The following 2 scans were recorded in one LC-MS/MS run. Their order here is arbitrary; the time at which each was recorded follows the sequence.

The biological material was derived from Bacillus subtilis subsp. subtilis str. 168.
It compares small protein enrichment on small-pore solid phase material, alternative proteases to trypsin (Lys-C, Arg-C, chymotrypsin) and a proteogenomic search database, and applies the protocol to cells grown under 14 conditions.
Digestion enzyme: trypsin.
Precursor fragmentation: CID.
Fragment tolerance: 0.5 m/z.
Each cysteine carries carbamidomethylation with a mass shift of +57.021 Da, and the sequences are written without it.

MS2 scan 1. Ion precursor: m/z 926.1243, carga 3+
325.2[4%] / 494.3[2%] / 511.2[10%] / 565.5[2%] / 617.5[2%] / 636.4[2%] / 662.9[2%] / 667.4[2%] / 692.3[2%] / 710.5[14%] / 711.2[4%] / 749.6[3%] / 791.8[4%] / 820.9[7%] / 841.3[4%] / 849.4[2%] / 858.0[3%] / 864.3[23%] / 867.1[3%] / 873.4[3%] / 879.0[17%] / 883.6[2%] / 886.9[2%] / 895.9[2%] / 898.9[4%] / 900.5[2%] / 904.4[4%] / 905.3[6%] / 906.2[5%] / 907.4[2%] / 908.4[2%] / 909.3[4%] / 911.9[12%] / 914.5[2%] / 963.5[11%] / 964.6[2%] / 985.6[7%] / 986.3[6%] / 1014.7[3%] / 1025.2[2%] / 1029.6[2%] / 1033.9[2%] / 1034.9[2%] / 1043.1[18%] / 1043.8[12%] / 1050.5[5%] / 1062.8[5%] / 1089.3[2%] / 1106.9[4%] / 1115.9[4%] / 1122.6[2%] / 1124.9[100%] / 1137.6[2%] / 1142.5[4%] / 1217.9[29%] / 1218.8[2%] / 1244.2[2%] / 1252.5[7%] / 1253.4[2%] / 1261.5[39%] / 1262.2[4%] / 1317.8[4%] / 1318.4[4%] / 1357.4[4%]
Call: [+43.0058]-VISWYDNESGYSNRVVDLAAYIAK (85%) / anything else (15%)
Annotated peaks: 325.2 = b3-18 | 511.2 = b4-18 | 565.5 = y5 | 636.4 = y6 | 692.3 = b5 | 710.5 = y13(2+) | 749.6 = y7 | 858.0 = b14(2+) | 864.3 = y16(2+) or y8 | 879.0 = y23(3+) | 904.4 = b7-17 | 963.5 = y9 | 964.6 = y9+i | 985.6 = y18(2+) | 1014.7 = b17(2+) | 1043.1 = y19(2+) | 1050.5 = b8 | 1124.9 = y20(2+) | 1217.9 = y21(2+) | 1261.5 = y22(2+) | 1317.8 = y23(2+) | 1357.4 = b11
RT: 149.3 min

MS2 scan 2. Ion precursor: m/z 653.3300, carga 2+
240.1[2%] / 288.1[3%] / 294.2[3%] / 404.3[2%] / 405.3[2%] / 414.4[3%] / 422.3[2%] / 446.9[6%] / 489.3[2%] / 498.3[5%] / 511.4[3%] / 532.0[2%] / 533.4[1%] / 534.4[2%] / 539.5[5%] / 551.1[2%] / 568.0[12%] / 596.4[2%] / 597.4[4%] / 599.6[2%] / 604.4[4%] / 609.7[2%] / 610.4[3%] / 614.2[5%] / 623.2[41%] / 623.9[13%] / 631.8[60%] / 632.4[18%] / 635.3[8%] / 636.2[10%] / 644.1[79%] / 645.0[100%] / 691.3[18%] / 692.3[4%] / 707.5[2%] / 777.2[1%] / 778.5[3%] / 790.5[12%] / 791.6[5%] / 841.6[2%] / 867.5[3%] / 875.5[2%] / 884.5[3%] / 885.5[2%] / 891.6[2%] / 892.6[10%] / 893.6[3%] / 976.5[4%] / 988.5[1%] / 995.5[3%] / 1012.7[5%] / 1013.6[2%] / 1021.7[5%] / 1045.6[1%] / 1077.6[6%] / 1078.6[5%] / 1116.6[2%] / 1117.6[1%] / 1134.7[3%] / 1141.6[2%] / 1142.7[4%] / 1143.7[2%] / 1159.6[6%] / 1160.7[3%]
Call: [+43.0058]-QIEGQREQFK (90%)
Annotated peaks: 294.2 = y2 | 414.4 = b3 | 422.3 = y3 | 446.9 = y7(2+) | 511.4 = y8(2+) | 568.0 = y9(2+) | 644.1 = prec-18(2+) | 707.5 = y5 | 867.5 = b7-17 | 875.5 = y7-17 | 884.5 = b7 | 885.5 = b7+i | 892.6 = y7 | 893.6 = y7+i | 995.5 = b8-17 | 1012.7 = b8 | 1013.6 = b8+i | 1021.7 = y8 | 1134.7 = y9 | 1142.7 = b9-17 | 1143.7 = b9-17+i | 1159.6 = b9 | 1160.7 = b9+i
RT: 35.2 min